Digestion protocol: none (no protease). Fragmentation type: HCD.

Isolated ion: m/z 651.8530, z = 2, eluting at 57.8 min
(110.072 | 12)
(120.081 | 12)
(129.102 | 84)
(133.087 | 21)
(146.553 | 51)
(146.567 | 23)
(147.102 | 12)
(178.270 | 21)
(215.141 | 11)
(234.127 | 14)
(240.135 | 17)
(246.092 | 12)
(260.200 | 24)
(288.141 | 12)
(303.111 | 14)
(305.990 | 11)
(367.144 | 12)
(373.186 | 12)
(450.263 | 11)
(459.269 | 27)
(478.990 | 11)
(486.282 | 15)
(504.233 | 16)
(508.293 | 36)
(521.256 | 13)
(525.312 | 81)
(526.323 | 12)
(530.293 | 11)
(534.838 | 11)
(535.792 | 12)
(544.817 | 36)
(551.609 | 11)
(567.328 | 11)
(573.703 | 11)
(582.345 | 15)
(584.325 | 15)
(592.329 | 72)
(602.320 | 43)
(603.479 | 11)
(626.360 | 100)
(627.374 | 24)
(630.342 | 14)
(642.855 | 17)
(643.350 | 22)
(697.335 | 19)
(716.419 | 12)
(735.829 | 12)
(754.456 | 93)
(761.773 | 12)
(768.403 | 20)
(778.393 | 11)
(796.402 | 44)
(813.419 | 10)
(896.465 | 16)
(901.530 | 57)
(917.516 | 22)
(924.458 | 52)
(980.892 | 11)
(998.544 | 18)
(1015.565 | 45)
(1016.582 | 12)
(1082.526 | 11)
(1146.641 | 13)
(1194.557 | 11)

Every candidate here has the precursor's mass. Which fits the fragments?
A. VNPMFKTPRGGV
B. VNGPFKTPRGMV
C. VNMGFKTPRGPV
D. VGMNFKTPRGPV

D, VGMNFKTPRGPV.

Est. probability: 0.99
Fragment matches:
- y2, 215.141
- y5, 525.312
- y6, 626.360
- y7, 754.456
- y8, 901.530
- y9, 1015.565
- y9++, 508.293
- y11++, 602.320
- b3, 288.141
- b7, 778.393
- y9-NH3, 998.544
- b10-H2O++, 535.792
- a2, 129.102
- prec-H2O++, 642.855
- prec-NH3++, 643.350
- internal MN, 246.092
- internal GMN, 303.111
- internal MNFK, 521.256
- imm. F, 120.081